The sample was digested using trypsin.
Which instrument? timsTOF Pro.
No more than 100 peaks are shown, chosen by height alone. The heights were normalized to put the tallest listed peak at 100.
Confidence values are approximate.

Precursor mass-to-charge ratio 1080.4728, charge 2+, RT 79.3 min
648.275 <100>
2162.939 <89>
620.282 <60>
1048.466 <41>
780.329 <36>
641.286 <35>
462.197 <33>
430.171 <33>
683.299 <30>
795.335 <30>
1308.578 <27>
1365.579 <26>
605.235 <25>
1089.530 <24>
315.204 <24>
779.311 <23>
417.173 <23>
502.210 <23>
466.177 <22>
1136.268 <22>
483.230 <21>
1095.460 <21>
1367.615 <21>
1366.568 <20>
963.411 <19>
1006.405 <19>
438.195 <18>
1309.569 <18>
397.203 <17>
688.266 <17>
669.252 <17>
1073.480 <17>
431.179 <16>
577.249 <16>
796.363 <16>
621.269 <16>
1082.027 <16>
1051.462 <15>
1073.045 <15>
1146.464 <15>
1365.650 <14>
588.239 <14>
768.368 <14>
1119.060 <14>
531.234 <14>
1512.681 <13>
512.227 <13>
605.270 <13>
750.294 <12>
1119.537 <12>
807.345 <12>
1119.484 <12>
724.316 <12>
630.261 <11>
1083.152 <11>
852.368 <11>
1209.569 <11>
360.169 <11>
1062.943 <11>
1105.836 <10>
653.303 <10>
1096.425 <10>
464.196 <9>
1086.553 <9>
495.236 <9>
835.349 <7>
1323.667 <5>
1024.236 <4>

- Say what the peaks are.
  397.203 is y3 +SYK, 512.227 is y4 +D, 641.286 is y5 +E, 1048.466 is y8 +PFY, 1308.578 is y10 +PY, 1365.579 is y11 +G, 683.299 is y11²⁺, 1512.681 is y12 +F, 462.197 is b4, 648.275 is b5 +W, 795.335 is b6 +F, 852.368 is b7 +G, 630.261 is b5-H2O, 835.349 is b7-NH3, 1095.460 is b9-NH3, 620.282 is a5, 430.171 is internal-ENW

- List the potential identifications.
  AFENWFGPYPFYEDSYK - 0.99

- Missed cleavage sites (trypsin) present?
  No missed sites.